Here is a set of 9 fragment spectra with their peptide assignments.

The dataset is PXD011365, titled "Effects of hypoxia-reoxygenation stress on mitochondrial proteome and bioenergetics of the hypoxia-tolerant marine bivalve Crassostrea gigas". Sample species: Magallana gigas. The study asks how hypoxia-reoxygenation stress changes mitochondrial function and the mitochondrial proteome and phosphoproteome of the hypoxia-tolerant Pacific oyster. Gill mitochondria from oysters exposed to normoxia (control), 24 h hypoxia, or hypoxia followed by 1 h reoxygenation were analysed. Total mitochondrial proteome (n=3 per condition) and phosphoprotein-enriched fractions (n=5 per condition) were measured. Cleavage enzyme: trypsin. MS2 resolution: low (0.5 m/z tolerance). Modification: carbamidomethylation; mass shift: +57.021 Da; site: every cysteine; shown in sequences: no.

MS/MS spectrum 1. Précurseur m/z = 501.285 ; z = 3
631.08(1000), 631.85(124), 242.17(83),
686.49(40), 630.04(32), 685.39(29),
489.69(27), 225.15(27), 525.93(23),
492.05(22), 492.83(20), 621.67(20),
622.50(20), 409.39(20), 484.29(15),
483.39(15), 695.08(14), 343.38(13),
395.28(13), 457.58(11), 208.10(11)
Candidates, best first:
* LQPLHDLPNVLDK, 90%
Fragment assignments: {"631.08": "y11^2", "242.17": "b2", "685.39": "y6", "225.15": "b2-17", "525.93": "y9^2"}

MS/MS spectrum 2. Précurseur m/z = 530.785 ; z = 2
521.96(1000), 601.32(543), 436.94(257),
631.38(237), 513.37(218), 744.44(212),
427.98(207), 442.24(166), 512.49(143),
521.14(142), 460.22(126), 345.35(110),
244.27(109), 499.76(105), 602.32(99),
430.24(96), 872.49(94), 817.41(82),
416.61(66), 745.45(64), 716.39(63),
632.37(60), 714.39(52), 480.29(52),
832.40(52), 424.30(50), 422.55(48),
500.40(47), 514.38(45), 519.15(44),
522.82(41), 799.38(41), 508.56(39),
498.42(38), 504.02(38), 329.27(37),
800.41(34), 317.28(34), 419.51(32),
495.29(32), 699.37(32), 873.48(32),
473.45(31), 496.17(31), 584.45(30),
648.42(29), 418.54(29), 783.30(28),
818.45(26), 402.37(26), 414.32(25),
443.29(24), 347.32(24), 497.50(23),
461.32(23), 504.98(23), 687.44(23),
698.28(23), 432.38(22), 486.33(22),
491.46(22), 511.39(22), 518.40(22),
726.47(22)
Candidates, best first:
* TSQLTNATPK, 99%
Fragment assignments: {"521.96": "p-18^2", "436.94": "y8^2", "631.38": "y6", "513.37": "b5-18 or y5-17", "744.44": "y7", "427.98": "y8-18^2", "345.35": "y3", "244.27": "y2", "430.24": "b4", "872.49": "y8", "817.41": "b8", "745.45": "y7 13C", "716.39": "b7", "632.37": "y6 13C", "799.38": "b8-18", "317.28": "b3", "699.37": "b7-17", "873.48": "y8 13C", "818.45": "b8 13C", "698.28": "b7-18", "726.47": "y7-18"}

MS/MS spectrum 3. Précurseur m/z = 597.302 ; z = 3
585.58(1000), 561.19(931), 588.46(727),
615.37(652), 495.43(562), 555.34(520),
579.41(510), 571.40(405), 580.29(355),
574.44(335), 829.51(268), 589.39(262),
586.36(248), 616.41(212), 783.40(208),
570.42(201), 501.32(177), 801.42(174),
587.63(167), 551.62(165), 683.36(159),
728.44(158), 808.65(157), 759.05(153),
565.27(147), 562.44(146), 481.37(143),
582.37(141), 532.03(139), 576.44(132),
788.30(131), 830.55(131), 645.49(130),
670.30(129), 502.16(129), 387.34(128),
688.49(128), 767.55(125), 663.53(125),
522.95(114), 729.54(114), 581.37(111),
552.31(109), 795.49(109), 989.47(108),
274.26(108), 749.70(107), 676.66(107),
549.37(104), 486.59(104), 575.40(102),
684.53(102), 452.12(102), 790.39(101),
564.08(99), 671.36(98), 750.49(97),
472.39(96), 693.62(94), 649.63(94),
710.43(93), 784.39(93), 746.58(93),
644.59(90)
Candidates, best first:
* EKDEWICTLNNIVR, 99%
Fragment assignments: {"588.46": "b9^2", "615.37": "y5", "495.43": "y8^2", "579.41": "b9-18^2", "829.51": "y7", "616.41": "y5 13C", "783.40": "b6-18", "501.32": "y4", "801.42": "b6", "728.44": "y6", "808.65": "b13^2", "759.05": "b12^2", "481.37": "b7^2", "532.03": "b8^2", "830.55": "y7 13C", "670.30": "b5-18", "387.34": "y3", "989.47": "y8", "274.26": "y2", "710.43": "y6-18"}

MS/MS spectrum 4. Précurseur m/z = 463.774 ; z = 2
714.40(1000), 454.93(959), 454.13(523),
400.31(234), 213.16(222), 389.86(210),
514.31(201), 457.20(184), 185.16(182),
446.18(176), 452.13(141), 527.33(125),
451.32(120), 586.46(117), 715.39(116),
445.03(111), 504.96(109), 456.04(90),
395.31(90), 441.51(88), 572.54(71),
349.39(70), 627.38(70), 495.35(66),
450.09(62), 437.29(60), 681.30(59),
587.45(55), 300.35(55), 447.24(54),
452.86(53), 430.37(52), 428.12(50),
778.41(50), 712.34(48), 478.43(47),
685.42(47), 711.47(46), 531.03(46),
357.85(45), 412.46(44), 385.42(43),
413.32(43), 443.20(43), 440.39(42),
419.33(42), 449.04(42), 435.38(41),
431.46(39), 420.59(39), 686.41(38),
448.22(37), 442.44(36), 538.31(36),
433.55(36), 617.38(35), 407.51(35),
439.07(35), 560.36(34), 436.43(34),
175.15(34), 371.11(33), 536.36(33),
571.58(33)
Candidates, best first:
* LVSLNPQR, 99%
Fragment assignments: {"714.40": "y6", "454.93": "p-18^2", "400.31": "y3", "213.16": "b2", "514.31": "y4", "185.16": "a2", "527.33": "b5", "715.39": "y6 13C", "395.31": "b4-18", "627.38": "y5", "300.35": "b3", "413.32": "b4", "175.15": "y1"}

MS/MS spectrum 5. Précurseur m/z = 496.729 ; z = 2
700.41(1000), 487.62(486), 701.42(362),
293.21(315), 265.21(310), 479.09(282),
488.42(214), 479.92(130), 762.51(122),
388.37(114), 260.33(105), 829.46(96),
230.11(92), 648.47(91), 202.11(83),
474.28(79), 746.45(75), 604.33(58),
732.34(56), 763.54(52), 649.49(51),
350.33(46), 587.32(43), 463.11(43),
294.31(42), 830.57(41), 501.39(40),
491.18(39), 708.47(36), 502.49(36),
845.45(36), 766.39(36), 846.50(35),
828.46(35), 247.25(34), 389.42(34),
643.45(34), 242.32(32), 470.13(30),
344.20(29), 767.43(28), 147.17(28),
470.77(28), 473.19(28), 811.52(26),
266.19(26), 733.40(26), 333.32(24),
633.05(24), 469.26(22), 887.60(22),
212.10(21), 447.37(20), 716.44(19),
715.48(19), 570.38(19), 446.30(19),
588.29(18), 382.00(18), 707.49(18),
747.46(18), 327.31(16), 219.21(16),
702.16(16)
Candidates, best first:
* YEGFYWK, 98%
Fragment assignments: {"700.41": "y5", "487.62": "p-18^2", "701.42": "y5 13C", "293.21": "b2", "265.21": "a2", "479.09": "b4-18 or y3-17", "829.46": "y6", "350.33": "b3", "830.57": "y6 13C", "828.46": "b6-18", "643.45": "y4", "147.17": "y1", "811.52": "y6-18", "333.32": "y2", "469.26": "a4"}

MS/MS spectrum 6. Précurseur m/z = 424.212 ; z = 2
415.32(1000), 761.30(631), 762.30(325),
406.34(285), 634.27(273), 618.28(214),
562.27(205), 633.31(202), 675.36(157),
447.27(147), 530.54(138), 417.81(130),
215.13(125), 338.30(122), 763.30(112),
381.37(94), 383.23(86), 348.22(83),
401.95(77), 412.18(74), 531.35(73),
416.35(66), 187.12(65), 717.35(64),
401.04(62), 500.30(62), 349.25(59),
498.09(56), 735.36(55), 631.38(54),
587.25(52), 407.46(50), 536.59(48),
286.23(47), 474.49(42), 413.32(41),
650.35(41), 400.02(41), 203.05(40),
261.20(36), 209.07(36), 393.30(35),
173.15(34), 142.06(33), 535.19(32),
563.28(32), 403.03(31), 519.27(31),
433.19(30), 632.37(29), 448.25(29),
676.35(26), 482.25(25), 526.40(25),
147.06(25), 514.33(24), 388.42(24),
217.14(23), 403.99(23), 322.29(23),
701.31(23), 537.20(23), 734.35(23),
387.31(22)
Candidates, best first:
* GDLDVSGGK, 99%
Fragment assignments: {"415.32": "p-18^2", "562.27": "y6", "675.36": "y7", "447.27": "y5", "215.13": "y5-18^2", "338.30": "y7^2", "383.23": "b4-18", "348.22": "y4", "187.12": "y2-17", "500.30": "b5", "587.25": "b6", "286.23": "b3", "261.20": "y3", "173.15": "b2", "563.28": "y6 13C", "448.25": "y5 13C", "676.35": "y7 13C", "482.25": "b5-18", "147.06": "y1", "701.31": "b8"}

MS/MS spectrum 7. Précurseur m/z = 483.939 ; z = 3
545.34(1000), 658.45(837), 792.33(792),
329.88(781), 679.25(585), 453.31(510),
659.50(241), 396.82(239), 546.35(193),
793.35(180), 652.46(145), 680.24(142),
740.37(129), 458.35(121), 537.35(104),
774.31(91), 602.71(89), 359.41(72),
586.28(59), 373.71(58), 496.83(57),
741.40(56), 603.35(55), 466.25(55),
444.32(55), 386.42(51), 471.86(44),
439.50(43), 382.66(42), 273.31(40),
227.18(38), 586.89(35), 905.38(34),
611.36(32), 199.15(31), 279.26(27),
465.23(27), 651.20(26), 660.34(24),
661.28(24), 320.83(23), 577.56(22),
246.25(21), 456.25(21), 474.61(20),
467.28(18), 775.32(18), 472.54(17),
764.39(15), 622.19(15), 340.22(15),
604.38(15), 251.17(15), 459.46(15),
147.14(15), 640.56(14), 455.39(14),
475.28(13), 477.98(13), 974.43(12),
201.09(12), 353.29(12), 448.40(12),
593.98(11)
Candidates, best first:
* MFIDDGLISVIVK, 99%
Fragment assignments: {"545.34": "y5", "658.45": "y6", "792.33": "b7", "329.88": "y6^2", "679.25": "b6", "453.31": "b8^2", "659.50": "y6 13C", "396.82": "b7^2", "793.35": "b7 13C", "652.46": "b12^2", "680.24": "b6 13C", "458.35": "y4", "537.35": "b10-18^2", "774.31": "b7-18", "602.71": "b11^2", "586.28": "y11^2", "496.83": "b9^2", "444.32": "b8-18^2", "386.42": "y7^2", "273.31": "y5^2", "905.38": "b8", "320.83": "y6-18^2", "246.25": "y2", "775.32": "b7-18 13C", "459.46": "y4 13C"}

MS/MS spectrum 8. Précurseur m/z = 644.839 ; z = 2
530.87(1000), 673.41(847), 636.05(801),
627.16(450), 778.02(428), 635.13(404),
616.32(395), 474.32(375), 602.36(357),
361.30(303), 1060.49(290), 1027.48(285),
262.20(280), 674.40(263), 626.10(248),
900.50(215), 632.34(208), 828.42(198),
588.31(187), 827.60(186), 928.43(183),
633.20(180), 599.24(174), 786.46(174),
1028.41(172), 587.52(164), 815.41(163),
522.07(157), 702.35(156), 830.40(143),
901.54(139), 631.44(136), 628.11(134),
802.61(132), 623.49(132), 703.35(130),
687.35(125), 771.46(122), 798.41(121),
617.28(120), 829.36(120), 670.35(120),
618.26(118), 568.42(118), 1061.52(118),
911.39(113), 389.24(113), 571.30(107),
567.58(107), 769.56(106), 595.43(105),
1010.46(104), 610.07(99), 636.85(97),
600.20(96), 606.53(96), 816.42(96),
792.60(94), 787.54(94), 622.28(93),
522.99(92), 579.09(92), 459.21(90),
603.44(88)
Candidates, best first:
* VECNLAQIVSR, 99%
Fragment assignments: {"530.87": "y9^2", "673.41": "y6", "636.05": "p-18^2", "616.32": "b5", "474.32": "y4", "602.36": "y5", "361.30": "y3", "1060.49": "y9", "1027.48": "b9", "262.20": "y2", "674.40": "y6 13C", "900.50": "y8", "928.43": "b8", "599.24": "b5-17", "786.46": "y7", "1028.41": "b9 13C", "815.41": "b7", "901.54": "y8 13C", "687.35": "b6", "617.28": "b5 13C", "1061.52": "y9 13C", "911.39": "b8-17", "389.24": "b3", "595.43": "y10^2", "1010.46": "b9-17", "816.42": "b7 13C", "787.54": "y7 13C", "603.44": "y5 13C"}

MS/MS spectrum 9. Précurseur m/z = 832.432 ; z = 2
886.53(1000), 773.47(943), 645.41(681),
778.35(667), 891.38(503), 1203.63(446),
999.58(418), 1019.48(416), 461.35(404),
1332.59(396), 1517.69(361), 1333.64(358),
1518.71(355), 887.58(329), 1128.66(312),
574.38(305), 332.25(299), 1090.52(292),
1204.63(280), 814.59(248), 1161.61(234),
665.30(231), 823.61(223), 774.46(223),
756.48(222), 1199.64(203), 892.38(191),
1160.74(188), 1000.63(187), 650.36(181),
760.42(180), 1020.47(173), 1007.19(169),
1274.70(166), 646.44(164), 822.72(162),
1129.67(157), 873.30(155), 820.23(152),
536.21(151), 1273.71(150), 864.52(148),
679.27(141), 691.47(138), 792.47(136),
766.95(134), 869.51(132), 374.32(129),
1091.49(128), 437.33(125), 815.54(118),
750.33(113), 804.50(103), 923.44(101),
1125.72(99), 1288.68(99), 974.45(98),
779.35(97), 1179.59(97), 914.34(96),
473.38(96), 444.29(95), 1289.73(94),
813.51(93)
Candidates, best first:
* VIM[Oxidation]TLLSDNLSEGQK, 90%
Fragment assignments: {"1203.63": "y11", "461.35": "b4 or y4", "1332.59": "b12", "1517.69": "b14", "1333.64": "b12 13C", "1518.71": "b14 13C", "574.38": "b5", "332.25": "y3 or a3", "1090.52": "y10", "1204.63": "y11 13C", "823.61": "p-18^2", "756.48": "b7-18", "1091.49": "y10 13C"}